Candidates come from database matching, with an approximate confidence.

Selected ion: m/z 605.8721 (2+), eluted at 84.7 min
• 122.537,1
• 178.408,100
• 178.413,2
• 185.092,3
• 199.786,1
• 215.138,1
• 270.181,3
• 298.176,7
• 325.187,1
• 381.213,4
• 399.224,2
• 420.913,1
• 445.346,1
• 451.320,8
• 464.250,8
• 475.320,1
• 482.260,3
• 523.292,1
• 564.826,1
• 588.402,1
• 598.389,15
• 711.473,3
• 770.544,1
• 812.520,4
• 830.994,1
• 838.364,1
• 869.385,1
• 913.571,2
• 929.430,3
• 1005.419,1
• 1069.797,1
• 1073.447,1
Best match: [Acetyl]-AALTTLFK[TMTpro]
P(correct): 0.99
Molecular formula: C51[13C]7H96N10[15N]2O15
Mass error: +0.2 ppm
Share of listed intensity explained: 29%
Cleavages seen: 6 of 7
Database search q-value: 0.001
Protein: Cytosolic non-specific dipeptidase (CNDP2, Q96KP4)
Taxon: Homo sapiens
Precursor neutral mass: 1209.730 Da
Explained peaks: 185.092 = b2, 270.181 = a3, 298.176 = b3, 381.213 = b4-H2O, 399.224 = b4, 451.320 = y1, 482.260 = b5-H2O, 598.389 = y2, 711.473 = y3, 812.520 = y4, 913.571 = y5

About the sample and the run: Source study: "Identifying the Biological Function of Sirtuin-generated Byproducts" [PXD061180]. Sample source (organism): Homo sapiens. Sample conditions: strain: HCT116; material: cell lysate; extract: soluble fraction after 48-58 °C heat gradient; multiplexed treatments: water control, O-acetyl-ADP-ribose, ADP-ribose, nicotinamide, NAD, AMP (1 mM each). The enzyme used for digestion was trypsin. MS instrument: Orbitrap Fusion Lumos | fragmentation: HCD.